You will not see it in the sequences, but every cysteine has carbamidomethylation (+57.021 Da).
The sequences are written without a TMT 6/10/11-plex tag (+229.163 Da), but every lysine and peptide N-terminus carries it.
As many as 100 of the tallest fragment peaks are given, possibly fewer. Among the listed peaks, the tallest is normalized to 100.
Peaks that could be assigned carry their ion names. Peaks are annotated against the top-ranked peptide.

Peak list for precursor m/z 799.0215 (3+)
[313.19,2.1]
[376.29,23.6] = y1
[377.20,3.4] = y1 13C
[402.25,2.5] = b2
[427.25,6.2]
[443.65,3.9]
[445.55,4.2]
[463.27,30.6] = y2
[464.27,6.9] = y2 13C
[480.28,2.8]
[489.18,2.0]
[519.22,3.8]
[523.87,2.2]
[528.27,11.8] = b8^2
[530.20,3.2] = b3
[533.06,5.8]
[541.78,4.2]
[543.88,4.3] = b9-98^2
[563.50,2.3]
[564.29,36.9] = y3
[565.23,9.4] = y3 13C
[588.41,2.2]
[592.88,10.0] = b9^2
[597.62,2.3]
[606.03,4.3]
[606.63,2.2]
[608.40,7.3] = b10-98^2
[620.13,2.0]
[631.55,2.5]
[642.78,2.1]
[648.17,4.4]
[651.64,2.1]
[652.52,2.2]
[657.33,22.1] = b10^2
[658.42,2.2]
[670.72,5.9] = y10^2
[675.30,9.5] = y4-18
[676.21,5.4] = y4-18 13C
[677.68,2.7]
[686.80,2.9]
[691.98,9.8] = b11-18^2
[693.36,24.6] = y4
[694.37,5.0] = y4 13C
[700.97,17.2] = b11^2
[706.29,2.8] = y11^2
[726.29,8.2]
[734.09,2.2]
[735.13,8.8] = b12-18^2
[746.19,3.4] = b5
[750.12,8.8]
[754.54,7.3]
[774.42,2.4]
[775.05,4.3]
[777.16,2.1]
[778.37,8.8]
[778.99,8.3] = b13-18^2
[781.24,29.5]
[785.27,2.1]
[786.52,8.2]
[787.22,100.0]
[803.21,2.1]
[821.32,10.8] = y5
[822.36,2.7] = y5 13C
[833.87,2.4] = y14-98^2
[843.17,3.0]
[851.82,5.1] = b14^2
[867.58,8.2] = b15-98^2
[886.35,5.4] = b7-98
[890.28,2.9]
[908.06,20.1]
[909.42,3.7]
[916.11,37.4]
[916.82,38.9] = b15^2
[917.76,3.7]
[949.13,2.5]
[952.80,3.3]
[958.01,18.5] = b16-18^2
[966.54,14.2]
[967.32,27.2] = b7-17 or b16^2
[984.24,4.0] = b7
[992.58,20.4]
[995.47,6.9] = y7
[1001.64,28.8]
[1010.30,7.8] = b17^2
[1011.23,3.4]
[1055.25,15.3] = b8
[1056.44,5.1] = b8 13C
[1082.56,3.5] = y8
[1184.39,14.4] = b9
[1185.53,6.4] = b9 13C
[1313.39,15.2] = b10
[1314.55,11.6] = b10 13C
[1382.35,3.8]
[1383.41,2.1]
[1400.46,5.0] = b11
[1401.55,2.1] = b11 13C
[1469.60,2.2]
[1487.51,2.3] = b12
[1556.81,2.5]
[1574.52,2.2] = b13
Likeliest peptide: DGQTDS[Phospho]AAEESSSQETSK
Confidence: very likely
Alternatives: DGQT[Phospho]DSAAEESSSQETSK (long shot)
Calculated monoisotopic mass: 2394.0477 Da
Share of listed intensity explained: 54%
Species: Homo sapiens
Precursor neutral mass: 2394.043 Da

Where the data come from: Sample organism: Homo sapiens. Recorded for this sample: strain: HEK293T; material: cells; extract: phosphopeptide enrichment (Fe-NTA); fraction: 1. Proteins were digested with trypsin. These are CID spectra acquired on Orbitrap Fusion Lumos. The fragment scans are low resolution (about ±0.5 m/z).